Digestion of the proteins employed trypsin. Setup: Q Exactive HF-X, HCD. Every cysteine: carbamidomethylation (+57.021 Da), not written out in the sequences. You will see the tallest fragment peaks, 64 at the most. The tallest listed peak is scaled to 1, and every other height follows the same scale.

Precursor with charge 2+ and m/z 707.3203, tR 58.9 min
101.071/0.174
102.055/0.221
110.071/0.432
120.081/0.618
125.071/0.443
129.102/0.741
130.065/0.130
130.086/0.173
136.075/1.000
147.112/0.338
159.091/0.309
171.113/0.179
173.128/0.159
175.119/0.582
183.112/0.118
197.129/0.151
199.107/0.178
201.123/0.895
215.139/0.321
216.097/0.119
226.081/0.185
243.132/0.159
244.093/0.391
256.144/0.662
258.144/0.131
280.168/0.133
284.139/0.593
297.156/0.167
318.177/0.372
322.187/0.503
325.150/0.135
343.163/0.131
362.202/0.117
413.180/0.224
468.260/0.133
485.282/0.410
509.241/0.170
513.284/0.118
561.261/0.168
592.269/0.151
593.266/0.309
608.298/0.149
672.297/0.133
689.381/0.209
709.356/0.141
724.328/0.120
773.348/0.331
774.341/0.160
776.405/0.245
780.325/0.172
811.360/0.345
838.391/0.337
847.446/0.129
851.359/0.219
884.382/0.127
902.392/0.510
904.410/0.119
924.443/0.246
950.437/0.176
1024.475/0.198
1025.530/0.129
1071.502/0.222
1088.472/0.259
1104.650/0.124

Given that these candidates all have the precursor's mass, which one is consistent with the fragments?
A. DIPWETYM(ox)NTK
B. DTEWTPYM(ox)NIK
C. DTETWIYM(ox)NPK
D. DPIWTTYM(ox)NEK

Option: A; peptide: DIPWETYM(ox)NTK.

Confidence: almost certain, 99%
Annotated peaks: 102.055 = imm E, 129.102 = y1-H2O, 130.086 = y1-NH3, 136.075 = imm Y, 147.112 = y1, 159.091 = imm W, 201.123 = a2, 362.202 = y3, 413.180 = PWE internal, 509.241 = y4, 593.266 = y9(2+), 672.297 = y5, 724.328 = b6-H2O, 773.348 = y6, 838.391 = y7-CH4SO, 884.382 = y7-H2O, 902.392 = y7, 1024.475 = y8-CH4SO, 1088.472 = y8